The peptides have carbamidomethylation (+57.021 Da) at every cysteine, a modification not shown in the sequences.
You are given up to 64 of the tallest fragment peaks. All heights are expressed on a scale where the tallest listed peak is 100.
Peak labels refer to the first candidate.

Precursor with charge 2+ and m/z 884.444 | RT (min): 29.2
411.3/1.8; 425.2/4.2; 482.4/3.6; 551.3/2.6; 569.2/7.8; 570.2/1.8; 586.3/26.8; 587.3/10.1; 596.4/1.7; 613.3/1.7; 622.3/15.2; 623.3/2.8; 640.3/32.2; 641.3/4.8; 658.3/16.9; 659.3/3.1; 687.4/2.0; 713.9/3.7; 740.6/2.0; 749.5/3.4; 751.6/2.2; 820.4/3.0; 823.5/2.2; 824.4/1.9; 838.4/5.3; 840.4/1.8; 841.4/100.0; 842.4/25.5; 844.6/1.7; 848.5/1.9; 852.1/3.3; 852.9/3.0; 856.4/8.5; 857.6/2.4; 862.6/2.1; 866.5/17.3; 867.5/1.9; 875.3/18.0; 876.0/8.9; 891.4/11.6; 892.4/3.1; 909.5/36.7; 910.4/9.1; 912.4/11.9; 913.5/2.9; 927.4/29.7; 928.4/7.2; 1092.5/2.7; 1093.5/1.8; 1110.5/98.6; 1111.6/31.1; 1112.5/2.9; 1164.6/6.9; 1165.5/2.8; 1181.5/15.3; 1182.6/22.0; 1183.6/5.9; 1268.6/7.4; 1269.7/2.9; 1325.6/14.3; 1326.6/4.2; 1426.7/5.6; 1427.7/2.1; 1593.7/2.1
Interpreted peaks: y7 = 841.4; y10 = 1110.5; b12-H2O = 909.5; b9-H2O = 640.3; y10 isotope = 1111.6; b12 = 927.4; y4 = 586.3; y7 isotope = 842.4; b15 = 1182.6; prec-H2O^2 = 875.3; b9 = 658.3; y11 = 1181.5; y13 = 1325.6; y8 = 912.4; b8 = 587.3; b12-H2O isotope = 910.4; b11 = 856.4; y12 = 1268.6; b12 isotope = 928.4; b15 isotope = 1183.6; y14 = 1426.7; b11-H2O = 838.4; b6-H2O = 425.2; y13 isotope = 1326.6; y14^2 = 713.9; y15^2 = 749.5; b9 isotope = 659.3; y17^2 = 820.4; y12 isotope = 1269.7; y8 isotope = 913.5; y10-H2O = 1092.5; y7-H2O = 823.5; y14 isotope = 1427.7; b18 = 1593.7; y5 = 687.4
Candidate: AGAAATGSAPTAPGTPWQR
ID confidence: 99%
Competing matches: none found
Share of listed intensity explained: 82% | Backbone bonds with an ion: 12 of 18 | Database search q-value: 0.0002

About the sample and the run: Sample conditions: run type: standard; material: synthetic tryptic peptide pool. Fragmentation: CID; instrument: Orbitrap Fusion ETD. The fragment scans are low resolution (about ±0.5 m/z). The sample consists of synthetic peptides.